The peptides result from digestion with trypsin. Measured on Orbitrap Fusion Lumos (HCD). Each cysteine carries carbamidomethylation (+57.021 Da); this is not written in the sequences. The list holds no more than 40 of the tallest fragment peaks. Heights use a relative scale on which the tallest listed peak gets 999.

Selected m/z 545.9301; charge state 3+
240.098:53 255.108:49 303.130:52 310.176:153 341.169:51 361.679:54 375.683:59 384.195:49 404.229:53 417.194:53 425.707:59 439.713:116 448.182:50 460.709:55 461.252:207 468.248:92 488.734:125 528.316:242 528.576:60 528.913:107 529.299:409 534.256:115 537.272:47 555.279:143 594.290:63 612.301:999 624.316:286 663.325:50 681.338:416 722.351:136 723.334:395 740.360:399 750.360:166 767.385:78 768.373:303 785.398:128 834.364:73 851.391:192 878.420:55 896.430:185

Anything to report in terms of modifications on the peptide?
No, there is none to report.

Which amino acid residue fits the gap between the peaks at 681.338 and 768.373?
It works out to 87.035, which fits serine (S) (residue mass 87.032).

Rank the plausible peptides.
KGFAGYGSQQGSGTYK (confidence 0.99)

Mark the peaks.
303.130 internal GSGT; 310.176 y2; 341.169 b7 2+; 361.679 y7-H2O 2+; 375.683 b8-H2O 2+; 404.229 b4; 425.707 y8-H2O 2+; 439.713 b9-H2O 2+; 461.252 b5; 468.248 y4; 537.272 y5-H2O; 555.279 y5; 594.290 y6-H2O; 612.301 y6; 624.316 b6; 663.325 b7-H2O; 681.338 b7; 722.351 y7-H2O; 723.334 y7-NH3; 740.360 y7; 750.360 b8-H2O; 768.373 b8; 851.391 y8-NH3; 878.420 b9-H2O; 896.430 b9